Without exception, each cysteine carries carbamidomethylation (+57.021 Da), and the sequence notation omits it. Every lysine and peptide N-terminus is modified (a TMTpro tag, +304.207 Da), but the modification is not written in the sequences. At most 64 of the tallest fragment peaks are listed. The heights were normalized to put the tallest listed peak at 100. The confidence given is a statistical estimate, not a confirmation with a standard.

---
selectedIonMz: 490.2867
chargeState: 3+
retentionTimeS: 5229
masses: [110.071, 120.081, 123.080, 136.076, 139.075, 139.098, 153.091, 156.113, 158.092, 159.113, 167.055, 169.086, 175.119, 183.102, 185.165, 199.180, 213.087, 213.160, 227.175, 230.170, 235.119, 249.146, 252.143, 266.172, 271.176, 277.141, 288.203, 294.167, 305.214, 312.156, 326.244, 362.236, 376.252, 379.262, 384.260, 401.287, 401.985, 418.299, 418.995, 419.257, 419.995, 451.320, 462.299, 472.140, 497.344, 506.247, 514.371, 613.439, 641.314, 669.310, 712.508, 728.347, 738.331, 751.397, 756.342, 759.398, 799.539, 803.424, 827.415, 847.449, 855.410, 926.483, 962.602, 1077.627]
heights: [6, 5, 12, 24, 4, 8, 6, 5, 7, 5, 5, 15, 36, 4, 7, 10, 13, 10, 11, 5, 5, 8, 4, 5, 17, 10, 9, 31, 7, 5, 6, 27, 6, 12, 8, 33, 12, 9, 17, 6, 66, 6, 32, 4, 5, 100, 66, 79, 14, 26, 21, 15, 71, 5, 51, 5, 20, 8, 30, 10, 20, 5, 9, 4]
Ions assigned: 175.119 y1; 288.203 y2; 401.287 y3; 514.371 y4; 613.439 y5; 418.299 b1; 158.092 y1-NH3; 271.176 y2-NH3; 384.260 y3-NH3; 497.344 y4-NH3; 326.244 internal VLL; 305.214 intact tag
Putative peptide: LT(ph)QEVLLLR - very strong, 99%
Modifications: phosphorylation on T2; Elemental formula: C57[13C]7H115N14[15N]2O20P; Calculated mass: 1467.8387 Da; Mass error: -0.3 ppm; Matched intensity: 25%; Bonds covered: 6 of 8; Protein: Myomegalin (Pde4dip, Q80YT7); Position in protein: 832-840; Taxon: Mus musculus; Measured neutral mass: 1467.838 Da; Order not shown by the fragments: T2-E4

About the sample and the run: The sample was sourced from Mus musculus. Digested with trypsin. The measurements were made on Orbitrap Fusion Lumos.